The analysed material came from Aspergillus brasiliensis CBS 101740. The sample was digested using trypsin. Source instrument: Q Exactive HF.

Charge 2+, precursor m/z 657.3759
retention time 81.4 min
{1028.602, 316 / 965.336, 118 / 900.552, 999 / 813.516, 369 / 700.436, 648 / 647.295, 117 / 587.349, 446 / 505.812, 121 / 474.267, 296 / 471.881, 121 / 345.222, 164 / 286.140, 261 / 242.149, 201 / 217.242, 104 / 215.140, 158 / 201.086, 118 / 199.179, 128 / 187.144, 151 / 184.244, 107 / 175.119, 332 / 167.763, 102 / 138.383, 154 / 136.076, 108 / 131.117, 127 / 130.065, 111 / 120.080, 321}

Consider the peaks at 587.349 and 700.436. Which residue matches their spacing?
The gap comes to 113.087. The residue that fits is leucine or isoleucine (L/I), residue mass 113.084.

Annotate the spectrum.
175.119 [y1], 345.222 [y3], 474.267 [y4], 587.349 [y5], 700.436 [y6], 813.516 [y7], 900.552 [y8], 1028.602 [y9], 286.140 [b3], 201.086 [internal EA], 242.149 [internal LQ]

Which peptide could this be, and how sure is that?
{"GDLQSILLEAVR": "99%"}

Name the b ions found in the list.
b3.

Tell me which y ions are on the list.
y1, y3, y4, y5, y6, y7, y8 and y9.

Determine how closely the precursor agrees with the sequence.
Theoretical m/z = 657.3748, thus error = +1.7 ppm.

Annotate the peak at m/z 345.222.
m/z 345.222 is due to y3, that is, the last 3 residues (AVR), charge 1+.